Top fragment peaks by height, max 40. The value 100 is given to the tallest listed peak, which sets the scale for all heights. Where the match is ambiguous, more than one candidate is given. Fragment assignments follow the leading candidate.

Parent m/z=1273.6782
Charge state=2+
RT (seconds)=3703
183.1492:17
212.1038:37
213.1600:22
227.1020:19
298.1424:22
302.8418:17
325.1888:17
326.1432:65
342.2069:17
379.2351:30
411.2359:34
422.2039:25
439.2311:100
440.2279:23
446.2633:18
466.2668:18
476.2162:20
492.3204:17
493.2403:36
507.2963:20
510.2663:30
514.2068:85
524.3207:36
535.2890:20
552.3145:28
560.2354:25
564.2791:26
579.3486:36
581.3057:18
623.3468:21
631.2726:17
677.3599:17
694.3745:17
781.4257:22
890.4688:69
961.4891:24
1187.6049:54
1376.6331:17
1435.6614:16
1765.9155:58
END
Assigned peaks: 446.2633 [y4+], 890.4688 [y8+], 961.4891 [y9+ +A], 1187.6049 [y11+ +PE], 1765.9155 [y17+], 325.1888 [b3+ +LPN], 439.2311 [b4+ +N], 552.3145 [b5+ +L], 623.3468 [b6+ +A], 694.3745 [b7+ +A], 781.4257 [b8+ +S], 422.2039 [b4-NH3+], 535.2890 [b5-NH3+], 677.3599 [b7-NH3+], 183.1492 [a2+], 411.2359 [a4+], 524.3207 [a5+], 212.1038 [int(PN)], 227.1020 [int(PE)], 298.1424 [int(PEA)], 379.2351 [int(PPAI)], 492.3204 [int(PPAIL)], 510.2663 [int(PNNLA)], 560.2354 [int(PEFAD)], 579.3486 [int(PPAILS)], 581.3057 [int(PNNLAA)], 631.2726 [int(PEFADA)]
Candidate: LPNNLAASPPAILSPEAPEFADALK - 90%
Elemental formula: C116H184N28O36
Calculated mass: 2545.3428 Da
Mass error: -0.4 ppm
Explained intensity: 68%
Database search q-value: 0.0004
Termini: one end was not made by the enzyme

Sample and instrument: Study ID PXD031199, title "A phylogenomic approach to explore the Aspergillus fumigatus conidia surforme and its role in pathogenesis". Conditions of this sample: material: conidial surface peptides (trypsin shaving); medium: potato dextrose agar. The peptides come from proteins digested with trypsin. Data were collected on Q Exactive HF.